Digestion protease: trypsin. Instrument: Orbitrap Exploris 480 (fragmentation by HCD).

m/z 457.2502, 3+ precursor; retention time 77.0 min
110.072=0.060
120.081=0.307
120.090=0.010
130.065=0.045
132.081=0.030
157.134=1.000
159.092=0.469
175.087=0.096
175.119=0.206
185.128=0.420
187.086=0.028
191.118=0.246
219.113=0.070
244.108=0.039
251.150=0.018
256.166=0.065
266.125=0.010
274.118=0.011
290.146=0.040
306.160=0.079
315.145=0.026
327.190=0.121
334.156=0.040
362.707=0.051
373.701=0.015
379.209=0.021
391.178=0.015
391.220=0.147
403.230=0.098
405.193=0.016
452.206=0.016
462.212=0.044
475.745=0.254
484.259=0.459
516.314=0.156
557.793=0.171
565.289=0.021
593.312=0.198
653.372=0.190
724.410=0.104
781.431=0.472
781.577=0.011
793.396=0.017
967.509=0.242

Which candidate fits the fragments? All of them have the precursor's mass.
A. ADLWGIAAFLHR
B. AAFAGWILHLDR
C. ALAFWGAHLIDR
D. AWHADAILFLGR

ALAFWGAHLIDR (C). b and y ions with a match: 1 for A, 7 for B, 16 for C and 1 for D.

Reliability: 99%
Fragment ions: immonium H 110.072 | immonium F 120.081 | a2 157.134 | immonium W 159.092 | y1 175.119 | b2 185.128 | int AF-28 191.118 | int AF 219.113 | int WG 244.108 | int HL 251.150 | b3 256.166 | int GAH 266.125 | y2 290.146 | int FW-28 306.160 | int WGA 315.145 | y5(2+) 327.190 | int FW 334.156 | y6(2+) 362.707 | int GAHL 379.209 | int FWG 391.178 | y7(2+) 391.220 | b4 403.230 | int AFW 405.193 | int WGAH 452.206 | int AFWG 462.212 | y8-17(2+) 475.745 | b9(2+) 484.259 | y4 516.314 | y9(2+) 557.793 | y10(2+) 593.312 | y5 653.372 | y6 724.410 | y7 781.431 | b9 967.509